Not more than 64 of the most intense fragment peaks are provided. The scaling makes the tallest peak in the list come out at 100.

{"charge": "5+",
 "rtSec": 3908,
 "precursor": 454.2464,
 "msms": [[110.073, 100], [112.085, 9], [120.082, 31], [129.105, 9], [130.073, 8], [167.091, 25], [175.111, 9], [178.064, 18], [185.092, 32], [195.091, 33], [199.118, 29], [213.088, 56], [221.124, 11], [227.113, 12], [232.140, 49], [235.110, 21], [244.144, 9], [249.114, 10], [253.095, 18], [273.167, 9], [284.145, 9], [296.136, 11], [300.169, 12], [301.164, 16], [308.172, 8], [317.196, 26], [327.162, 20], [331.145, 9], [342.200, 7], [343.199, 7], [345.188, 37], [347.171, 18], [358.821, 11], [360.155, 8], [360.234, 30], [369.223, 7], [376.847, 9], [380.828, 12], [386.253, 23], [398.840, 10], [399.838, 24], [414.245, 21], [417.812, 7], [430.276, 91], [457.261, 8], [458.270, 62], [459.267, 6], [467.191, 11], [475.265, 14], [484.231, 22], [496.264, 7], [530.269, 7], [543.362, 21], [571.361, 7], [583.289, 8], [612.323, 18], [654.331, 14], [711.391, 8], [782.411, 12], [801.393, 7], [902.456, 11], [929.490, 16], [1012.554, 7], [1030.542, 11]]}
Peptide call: RSTILPDFIGHTFAVHDGRK
How sure: high, 99%
Intensity explained: 44%; Backbone bonds with an ion: 10 of 19; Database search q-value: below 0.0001; From protein: Small ribosomal subunit protein uS19 (rpsS, P66482); Protein positions: 37-56
Annotated peaks:
360.23 y3
475.27 y4
612.32 y5
711.39 y6
929.49 y8
1030.54 y9
1012.55 y18++
244.14 b2
345.19 b3
458.27 b4
571.36 b5
227.11 b2-NH3
221.12 b4-NH3++
317.20 a3
430.28 a4
543.36 a5
296.14 int. GHT
308.17 int. IGH
360.16 int. PDF
110.07 imm(H)
120.08 imm(F)

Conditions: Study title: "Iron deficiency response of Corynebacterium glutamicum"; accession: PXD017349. Species: Corynebacterium glutamicum ATCC 13032. Protease for the digest: trypsin. Measurements were performed with TripleTOF 6600 as the instrument.